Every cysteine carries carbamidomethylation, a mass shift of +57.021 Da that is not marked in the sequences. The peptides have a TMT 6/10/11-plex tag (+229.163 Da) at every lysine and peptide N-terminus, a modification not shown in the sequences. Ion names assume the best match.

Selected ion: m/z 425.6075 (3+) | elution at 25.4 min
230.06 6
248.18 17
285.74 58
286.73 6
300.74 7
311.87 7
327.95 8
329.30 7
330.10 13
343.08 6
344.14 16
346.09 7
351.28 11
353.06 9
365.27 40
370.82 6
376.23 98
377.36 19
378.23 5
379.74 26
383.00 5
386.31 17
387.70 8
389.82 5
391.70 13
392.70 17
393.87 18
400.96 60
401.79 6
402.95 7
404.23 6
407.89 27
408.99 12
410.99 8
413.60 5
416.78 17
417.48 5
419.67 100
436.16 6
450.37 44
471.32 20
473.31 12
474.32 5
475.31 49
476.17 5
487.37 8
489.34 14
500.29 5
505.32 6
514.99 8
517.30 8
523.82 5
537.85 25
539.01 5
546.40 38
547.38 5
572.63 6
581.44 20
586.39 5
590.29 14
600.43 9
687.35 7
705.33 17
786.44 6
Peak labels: 329.30 -> b1, 376.23 -> y1, 377.36 -> y1+i, 393.87 -> b5^2, 419.67 -> prec-H2O^3, 450.37 -> b6^2, 471.32 -> y2-H2O, 489.34 -> y2, 590.29 -> y3, 786.44 -> b5
Matches: {"VENLTLK": 0.70, "DLISAGLK": 0.15, "something unlisted": 0.15}
The fragments do not clearly separate these candidates.

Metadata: The sample comes from Homo sapiens. Live SH-SY5Y cells treated with probe (5 µM) ± competitor (25 µM) 30 min; lysis, CuAAC click to biotin-azide, MeOH/CHCl3 precipitation, reduction/alkylation, streptavidin enrichment, on-bead trypsin digestion, TMT labelling, fractionation; Orbitrap Fusion Lumos. The sample: strain: SH-SY5Y; material: cell lysate; extract: streptavidin enrichment of probe-labelled proteins. The sample was digested using trypsin. Recorded with CID fragmentation (instrument: Orbitrap Fusion Lumos). MS2 resolution: low (0.5 m/z tolerance).